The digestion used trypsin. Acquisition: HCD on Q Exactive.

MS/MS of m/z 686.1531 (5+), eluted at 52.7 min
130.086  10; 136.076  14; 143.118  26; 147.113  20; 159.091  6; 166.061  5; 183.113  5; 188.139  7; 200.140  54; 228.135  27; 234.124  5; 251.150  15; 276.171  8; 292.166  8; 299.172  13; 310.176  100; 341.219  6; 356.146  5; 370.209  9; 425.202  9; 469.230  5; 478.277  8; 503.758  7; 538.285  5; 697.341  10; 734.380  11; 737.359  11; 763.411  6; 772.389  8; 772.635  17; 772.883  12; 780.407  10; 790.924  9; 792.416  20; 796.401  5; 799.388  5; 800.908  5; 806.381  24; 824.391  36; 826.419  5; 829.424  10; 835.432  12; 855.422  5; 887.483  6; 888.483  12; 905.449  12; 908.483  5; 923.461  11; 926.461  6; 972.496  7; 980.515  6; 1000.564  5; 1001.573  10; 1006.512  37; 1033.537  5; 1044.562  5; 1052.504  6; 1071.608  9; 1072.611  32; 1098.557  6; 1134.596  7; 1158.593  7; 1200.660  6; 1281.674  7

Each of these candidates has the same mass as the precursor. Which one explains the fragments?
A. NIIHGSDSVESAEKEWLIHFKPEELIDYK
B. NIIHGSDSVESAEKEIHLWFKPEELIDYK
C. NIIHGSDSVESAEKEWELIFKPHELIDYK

The answer is B.

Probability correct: 99%
Identified fragments: 130.09: y1-NH3, 136.08: imm Y, 147.11: y1, 159.09: imm W, 200.14: a2, 228.14: b2, 251.15: int. IH, 276.17: int. FK, 292.17: y2-H2O, 310.18: y2, 341.22: b3, 356.15: int. PEE, 425.20: y3, 469.23: int. PEEL, 478.28: b4, 503.76: y8(2+), 538.29: y4, 697.34: int. PEELID, 734.38: y11(2+), 737.36: b7, 763.41: y18(3+), 780.41: y6, 790.92: y12(2+), 792.42: y19(3+), 796.40: a8, 806.38: b8-H2O, 824.39: b8, 835.43: y20(3+), 855.42: b16(2+), 905.45: b9-H2O, 923.46: b9, 980.52: y15(2+), 1006.51: y8, 1044.56: y16(2+), 1052.50: b10, 1134.60: y9, 1281.67: y10